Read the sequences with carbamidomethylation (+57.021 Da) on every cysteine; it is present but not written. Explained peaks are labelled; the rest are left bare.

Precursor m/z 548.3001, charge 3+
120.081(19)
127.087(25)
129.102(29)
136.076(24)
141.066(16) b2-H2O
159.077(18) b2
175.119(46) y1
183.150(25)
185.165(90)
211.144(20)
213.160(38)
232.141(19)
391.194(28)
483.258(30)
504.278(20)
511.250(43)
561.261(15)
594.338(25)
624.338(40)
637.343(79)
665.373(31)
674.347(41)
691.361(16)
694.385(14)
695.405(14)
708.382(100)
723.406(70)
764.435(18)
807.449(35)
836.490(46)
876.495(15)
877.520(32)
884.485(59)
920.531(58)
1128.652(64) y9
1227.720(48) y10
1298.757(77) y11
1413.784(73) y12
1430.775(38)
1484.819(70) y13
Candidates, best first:
#1 GTADAVTQNLDIIRR (0.90)
Precursor mass error: -0.8 ppm | Intensity explained: 26% | Backbone bonds with an ion: 6 of 14 | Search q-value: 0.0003 | Precursor neutral mass: 1641.878 Da | Order not fixed by the main ion series: G1-T2, T7-R14

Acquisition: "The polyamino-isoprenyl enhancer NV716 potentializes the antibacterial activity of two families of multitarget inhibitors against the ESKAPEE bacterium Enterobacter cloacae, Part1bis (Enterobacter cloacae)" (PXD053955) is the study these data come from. Sample: Enterobacter cloacae. Sample details: strain: ATCC 23355; material: cell lysate; extract: streptavidin enrichment of click-labelled proteins. Peptides were generated by digestion with trypsin. Instrument used: Q Exactive Plus. These are deconvoluted peaks, so an ion of higher charge, the precursor included, can appear at its 1+ m/z.